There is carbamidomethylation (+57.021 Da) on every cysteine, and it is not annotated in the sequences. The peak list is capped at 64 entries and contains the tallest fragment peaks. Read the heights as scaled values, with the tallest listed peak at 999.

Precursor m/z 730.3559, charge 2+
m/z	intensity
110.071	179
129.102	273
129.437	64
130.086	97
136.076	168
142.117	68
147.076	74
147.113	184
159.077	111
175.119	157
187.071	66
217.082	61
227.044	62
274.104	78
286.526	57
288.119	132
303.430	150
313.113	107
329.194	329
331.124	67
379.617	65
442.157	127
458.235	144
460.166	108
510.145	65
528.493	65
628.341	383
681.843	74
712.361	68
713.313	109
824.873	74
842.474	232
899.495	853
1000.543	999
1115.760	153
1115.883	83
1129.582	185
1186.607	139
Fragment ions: y1 at 175.119, y3 at 329.194, y4 at 458.235, y6 at 628.341, y8 at 842.474, y9 at 899.495, y10 at 1000.543, y11 at 1129.582, y12 at 1186.607, b3 at 274.104, b4 at 331.124, b5 at 460.166, y7-17 at 712.361, b4-18 at 313.113, b5-18 at 442.157, b8-18 at 713.313, int TG at 159.077, int GE at 187.071, int DT at 217.082, int TGE at 288.119
Match: GDTGETGITGIEGPR
Confidence: 0.99
Could also be: none found
Modifications: none | Precursor error: +1.5 ppm | Order not shown by the fragments: G1-T3, I8-T9, G10-I11, G13-P14

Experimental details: Peptides were generated by digestion with trypsin. Instrument: Q Exactive HF-X.